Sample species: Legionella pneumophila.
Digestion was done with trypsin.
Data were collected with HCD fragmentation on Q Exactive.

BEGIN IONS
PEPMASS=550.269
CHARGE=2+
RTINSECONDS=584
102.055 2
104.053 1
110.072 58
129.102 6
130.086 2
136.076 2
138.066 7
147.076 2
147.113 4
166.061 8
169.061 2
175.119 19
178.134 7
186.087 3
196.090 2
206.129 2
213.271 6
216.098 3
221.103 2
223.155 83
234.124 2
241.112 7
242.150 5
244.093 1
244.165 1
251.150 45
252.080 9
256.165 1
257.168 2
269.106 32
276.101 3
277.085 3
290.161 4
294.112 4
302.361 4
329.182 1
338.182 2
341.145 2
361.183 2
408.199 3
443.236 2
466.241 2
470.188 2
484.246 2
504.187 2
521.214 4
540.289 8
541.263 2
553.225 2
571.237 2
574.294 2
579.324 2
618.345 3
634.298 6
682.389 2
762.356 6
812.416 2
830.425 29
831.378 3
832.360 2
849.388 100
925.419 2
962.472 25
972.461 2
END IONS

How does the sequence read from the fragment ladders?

With a charge of 2+, the precursor at m/z 550.269 amounts to 1098.523 Da as a neutral molecule.

y series read C-terminus first; origin at water plus a proton (19.018):
y1 175.119: +156.101 = R
y 361.183: +186.064 = a gap consistent with W, or A + D, or E + G
y 521.214: +160.031 = C(+57.02)
y 634.298: +113.084 = L/I
y 762.356: +128.058 = Q
y 849.388: +87.032 = S
y 962.472: +113.084 = L/I
Final y -> MH+: 137.06 = H

b ions, from the N-terminus, starting at a proton (1.007):
b2 251.150: +250.143 = a gap consistent with H + L/I
b3 338.182: +87.032 = S
b4 466.241: +128.059 = Q
b5 579.324: +113.083 = L/I
b 925.419: +346.095 = a gap consistent with C(+57.02) + W
Final b -> MH+ less water: 156.10 = R

The steps fix HLSQLC[Carbamidomethyl]<gap 186.064>R, where a mass stands for residues that they leave open. Any L could be I.

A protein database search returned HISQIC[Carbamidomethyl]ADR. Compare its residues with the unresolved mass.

AD weighs 186.064, for the gap of 186.064.
Peptide mass: 1098.524 Da (calculated).

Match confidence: 0.99
Fragment matches:
  110.072 H immonium
  175.119 y(1)
  216.098 int. SQ
  223.155 a(2)
  242.150 int. QI
  251.150 b(2)
  329.182 int. ISQ
  338.182 b(3)
  361.183 y(3)
  466.241 b(4)
  504.187 y(4)-NH3
  521.214 y(4)
  541.263 parent-H2O 2+
  579.324 b(5)
  634.298 y(5)
  762.356 y(6)
  831.378 y(7)-H2O
  832.360 y(7)-NH3
  849.388 y(7)
  925.419 b(8)
  962.472 y(8)